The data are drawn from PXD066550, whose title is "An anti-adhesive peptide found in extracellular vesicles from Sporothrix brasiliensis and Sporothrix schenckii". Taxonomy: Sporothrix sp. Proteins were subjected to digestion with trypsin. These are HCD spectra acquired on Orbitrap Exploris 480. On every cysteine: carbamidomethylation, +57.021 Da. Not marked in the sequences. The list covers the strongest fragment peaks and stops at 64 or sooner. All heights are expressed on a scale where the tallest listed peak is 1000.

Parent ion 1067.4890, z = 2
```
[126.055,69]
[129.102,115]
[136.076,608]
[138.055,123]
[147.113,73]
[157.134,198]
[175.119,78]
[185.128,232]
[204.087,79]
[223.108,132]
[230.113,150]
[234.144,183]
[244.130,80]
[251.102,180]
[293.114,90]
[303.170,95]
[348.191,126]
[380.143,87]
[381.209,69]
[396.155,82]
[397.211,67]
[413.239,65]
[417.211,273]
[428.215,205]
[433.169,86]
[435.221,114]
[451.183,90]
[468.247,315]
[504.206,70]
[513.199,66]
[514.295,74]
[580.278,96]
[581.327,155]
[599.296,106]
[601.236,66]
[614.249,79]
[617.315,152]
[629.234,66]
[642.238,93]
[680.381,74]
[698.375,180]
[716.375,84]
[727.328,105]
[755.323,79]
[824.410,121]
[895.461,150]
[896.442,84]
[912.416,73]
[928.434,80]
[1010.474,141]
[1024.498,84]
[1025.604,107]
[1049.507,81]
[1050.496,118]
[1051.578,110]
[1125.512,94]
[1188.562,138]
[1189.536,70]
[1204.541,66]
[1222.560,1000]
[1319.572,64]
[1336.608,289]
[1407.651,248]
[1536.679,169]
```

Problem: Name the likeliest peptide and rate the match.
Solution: AIYSYEANPDDANEISFSK
Match confidence: 99%
Runners-up: n/a

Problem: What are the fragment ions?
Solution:
* 129.102 = y1-18
* 136.076 = imm Y
* 147.113 = y1
* 157.134 = a2
* 185.128 = b2
* 223.108 = int. YS-28
* 234.144 = y2
* 251.102 = int. YS
* 293.114 = int. YE
* 348.191 = b3
* 380.143 = int. SYE
* 381.209 = y3
* 417.211 = b4-18
* 428.215 = int. ANEI
* 435.221 = b4
* 451.183 = int. SYEA
* 468.247 = y4
* 580.278 = b5-18
* 581.327 = y5
* 642.238 = int. PDDANE
* 727.328 = b6
* 824.410 = y7
* 895.461 = y8
* 912.416 = b8
* 1010.474 = y9
* 1125.512 = y10
* 1204.541 = y11-18
* 1222.560 = y11
* 1319.572 = y12-17
* 1336.608 = y12
* 1407.651 = y13
* 1536.679 = y14